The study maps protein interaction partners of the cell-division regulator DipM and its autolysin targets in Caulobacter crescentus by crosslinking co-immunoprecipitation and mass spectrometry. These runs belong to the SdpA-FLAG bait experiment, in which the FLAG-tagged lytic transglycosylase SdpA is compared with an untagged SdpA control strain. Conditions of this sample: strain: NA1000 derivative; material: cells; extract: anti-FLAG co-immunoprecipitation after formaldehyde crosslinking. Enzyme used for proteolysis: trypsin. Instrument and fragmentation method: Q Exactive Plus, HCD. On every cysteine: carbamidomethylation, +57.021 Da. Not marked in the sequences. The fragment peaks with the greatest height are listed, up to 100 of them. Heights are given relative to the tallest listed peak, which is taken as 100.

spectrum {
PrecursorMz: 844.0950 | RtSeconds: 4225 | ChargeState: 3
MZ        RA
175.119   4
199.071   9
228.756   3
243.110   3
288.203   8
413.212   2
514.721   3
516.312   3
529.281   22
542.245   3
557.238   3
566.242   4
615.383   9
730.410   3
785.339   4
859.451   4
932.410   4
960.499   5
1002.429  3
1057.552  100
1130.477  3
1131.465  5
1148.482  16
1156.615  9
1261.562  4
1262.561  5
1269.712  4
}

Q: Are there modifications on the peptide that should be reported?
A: Negative.

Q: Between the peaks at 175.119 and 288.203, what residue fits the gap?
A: Gap: 113.084 | Match: leucine or isoleucine (L/I) | Residue mass: 113.084

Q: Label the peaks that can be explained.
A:
* 175.12 = y1+ +R
* 288.20 = y2+ +I
* 516.31 = y4+ +VE
* 615.38 = y5+ +V
* 730.41 = y6+ +D
* 859.45 = y7+ +E
* 960.50 = y8+ +T
* 1057.55 = y9+ +P
* 529.28 = y9++
* 1156.62 = y10+ +V
* 1269.71 = y11+ +L
* 243.11 = b2+ +NQ
* 413.21 = b4+ +GL
* 785.34 = b7+ +EEN
* 932.41 = b8+ +F
* 1148.48 = b10+ +SE
* 1261.56 = b11+ +I
* 1002.43 = b9-NH3+
* 1130.48 = b10-H2O+
* 1131.47 = b10-NH3+
* 542.25 = int PTEDV
* 1262.56 = b11+ iso1

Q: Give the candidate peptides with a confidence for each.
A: NQGLEENFSEILVPTEDVVEIR (confidence 99%)